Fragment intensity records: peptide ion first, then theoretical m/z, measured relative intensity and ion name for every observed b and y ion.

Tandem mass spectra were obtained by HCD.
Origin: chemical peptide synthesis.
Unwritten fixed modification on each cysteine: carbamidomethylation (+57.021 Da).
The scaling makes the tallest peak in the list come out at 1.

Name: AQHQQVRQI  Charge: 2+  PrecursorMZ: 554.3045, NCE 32
<peaks>
200.103 = 0.12 "b2"
337.162 = 0.29 "b3"
416.262 = 0.27 "y3"
454.757 = 1.00 "y7++"
465.220 = 0.16 "b4"
488.757 = 0.11 "b8++"
515.330 = 0.15 "y4"
593.279 = 0.13 "b5"
643.389 = 0.52 "y5"
771.447 = 0.80 "y6"
908.506 = 0.78 "y7"
</peaks>

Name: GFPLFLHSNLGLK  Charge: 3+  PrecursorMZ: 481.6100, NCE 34
<peaks>
147.113 = 0.44 "y1"
205.097 = 0.29 "b2"
260.197 = 0.14 "y2"
317.218 = 0.25 "y3"
384.722 = 0.76 "y7++"
415.234 = 0.01 "b4"
430.302 = 0.14 "y4"
441.264 = 0.37 "y8++"
514.798 = 0.65 "y9++"
544.345 = 0.21 "y5"
571.340 = 0.54 "y10++"
619.866 = 0.48 "y11++"
631.377 = 0.88 "y6"
768.436 = 1.00 "y7"
881.520 = 0.43 "y8"
1028.589 = 0.43 "y9"
1141.673 = 0.08 "y10"
</peaks>

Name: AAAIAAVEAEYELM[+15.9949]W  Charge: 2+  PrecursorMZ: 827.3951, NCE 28
<peaks>
143.081 = 0.12 "b2"
205.097 = 0.52 "y1"
214.119 = 0.58 "b3"
327.203 = 0.40 "b4"
352.133 = 1.00 "y2"
398.240 = 0.40 "b5"
465.217 = 0.34 "y3"
469.277 = 0.48 "b6"
568.345 = 0.33 "b7"
594.259 = 0.05 "y4"
697.388 = 0.23 "b8"
757.323 = 0.14 "y5"
768.425 = 0.17 "b9"
897.468 = 0.22 "b10"
957.402 = 0.04 "y7"
1060.531 = 0.12 "b11"
1086.445 = 0.05 "y8"
1189.573 = 0.21 "b12"
</peaks>

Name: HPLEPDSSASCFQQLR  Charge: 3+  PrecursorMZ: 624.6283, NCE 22
<peaks>
175.119 = 0.41 "y1"
235.119 = 0.09 "b2"
272.664 = 0.05 "y4++"
288.203 = 0.33 "y2"
345.166 = 0.05 "b6++"
346.198 = 0.19 "y5++"
348.203 = 0.01 "b3"
388.682 = 0.06 "b7++"
416.262 = 0.49 "y3"
426.213 = 0.32 "y6++"
432.198 = 0.08 "b8++"
467.717 = 0.25 "b9++"
469.729 = 0.59 "y7++"
477.246 = 0.23 "b4"
505.248 = 0.18 "y8++"
511.233 = 0.33 "b10++"
544.320 = 0.70 "y4"
548.764 = 0.05 "y9++"
591.248 = 0.06 "b11++"
592.280 = 0.07 "y10++"
664.782 = 0.11 "b12++"
689.325 = 0.18 "b6"
691.389 = 1.00 "y5"
698.320 = 0.05 "y12++"
728.812 = 0.09 "b13++"
776.357 = 0.17 "b7"
792.841 = 0.14 "b14++"
819.383 = 0.02 "y14++"
849.383 = 0.11 "b15++"
851.419 = 0.61 "y6"
863.389 = 0.35 "b8"
934.427 = 0.47 "b9"
938.451 = 0.89 "y7"
1009.488 = 0.12 "y8"
1021.458 = 0.15 "b10"
1096.520 = 0.03 "y9"
1181.489 = 0.14 "b11"
1328.558 = 0.04 "b12"
</peaks>

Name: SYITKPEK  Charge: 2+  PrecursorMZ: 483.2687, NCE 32
<peaks>
147.113 = 0.42 "y1"
251.103 = 0.59 "b2"
358.221 = 0.17 "y6++"
364.187 = 0.17 "b3"
373.208 = 0.83 "y3"
439.753 = 0.15 "y7++"
501.303 = 0.13 "y4"
602.351 = 0.61 "y5"
715.435 = 1.00 "y6"
819.425 = 0.13 "b7"
</peaks>

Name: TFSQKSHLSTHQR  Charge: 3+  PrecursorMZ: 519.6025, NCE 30
<peaks>
175.119 = 0.08 "y1"
249.123 = 0.13 "b2"
439.733 = 0.07 "y7++"
440.236 = 0.10 "y3"
547.297 = 0.15 "y9++"
628.316 = 0.32 "y5"
654.842 = 1.00 "y11++"
728.376 = 0.09 "y12++"
741.400 = 0.09 "y6"
965.491 = 0.10 "y8"
</peaks>

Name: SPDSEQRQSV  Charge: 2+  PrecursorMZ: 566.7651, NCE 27
<peaks>
118.086 = 0.03 "y1"
185.092 = 0.24 "b2"
205.118 = 0.17 "y2"
300.119 = 0.35 "b3"
333.177 = 0.04 "y3"
387.151 = 0.14 "b4"
400.680 = 0.03 "b7++"
417.209 = 0.01 "y7++"
464.710 = 0.27 "b8++"
474.723 = 0.07 "y8++"
489.278 = 0.21 "y4"
508.226 = 0.58 "b9++"
516.194 = 0.15 "b5"
523.249 = 1.00 "y9++"
617.337 = 0.37 "y5"
644.252 = 0.07 "b6"
746.379 = 0.23 "y6"
800.353 = 0.11 "b7"
833.411 = 0.47 "y7"
928.412 = 0.17 "b8"
948.438 = 0.64 "y8"
1015.444 = 0.04 "b9"
1045.491 = 0.03 "y9"
</peaks>

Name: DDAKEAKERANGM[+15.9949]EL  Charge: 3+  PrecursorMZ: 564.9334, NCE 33
<peaks>
132.102 = 1.00 "y1"
231.061 = 0.41 "b2"
261.145 = 0.09 "y2"
302.098 = 0.08 "b3"
408.180 = 0.02 "y3"
430.193 = 0.06 "b4"
444.209 = 0.04 "b8++"
465.201 = 0.01 "y4"
522.259 = 0.15 "b9++"
532.264 = 0.10 "y9++"
557.778 = 0.07 "b10++"
567.782 = 0.04 "y10++"
614.799 = 0.13 "b11++"
630.273 = 0.07 "b6"
632.304 = 0.03 "y11++"
643.310 = 0.38 "b12++"
696.351 = 0.04 "y12++"
716.828 = 0.64 "b13++"
731.870 = 0.05 "y13++"
758.368 = 0.06 "b7"
781.349 = 0.58 "b14++"
806.383 = 0.01 "y7"
887.411 = 0.01 "b8"
935.425 = 0.01 "y8"
1114.549 = 0.01 "b10"
</peaks>